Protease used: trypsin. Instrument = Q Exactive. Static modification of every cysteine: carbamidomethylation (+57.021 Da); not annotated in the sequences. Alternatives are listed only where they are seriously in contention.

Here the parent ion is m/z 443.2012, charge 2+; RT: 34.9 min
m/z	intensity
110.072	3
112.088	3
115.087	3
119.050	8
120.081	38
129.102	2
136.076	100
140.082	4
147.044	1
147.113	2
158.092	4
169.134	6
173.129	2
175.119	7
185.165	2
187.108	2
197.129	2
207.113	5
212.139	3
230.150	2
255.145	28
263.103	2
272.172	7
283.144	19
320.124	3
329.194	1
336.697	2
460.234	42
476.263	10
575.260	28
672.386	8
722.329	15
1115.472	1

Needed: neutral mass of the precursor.
By the relation M = (m/z − 1.00728) × 2, M is 884.388 Da.

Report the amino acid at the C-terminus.
Arginine (R)

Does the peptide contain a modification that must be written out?
Nope.

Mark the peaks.
y1 +R	175.12
y2 +P	272.17
y4 +GM	460.23
y5 +D	575.26
y6 +F	722.33
y1-NH3	158.09
y2-NH3	255.15
a2	283.14
FD internal	263.10
FDG internal	320.12
imm. R-NH3	112.09
imm. F	120.08
imm. Y	136.08

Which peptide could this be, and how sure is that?
1) YFDGMPR	confident, 99%

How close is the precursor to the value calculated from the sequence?
The m/z calculates to 443.1998, so the error is +3.1 ppm.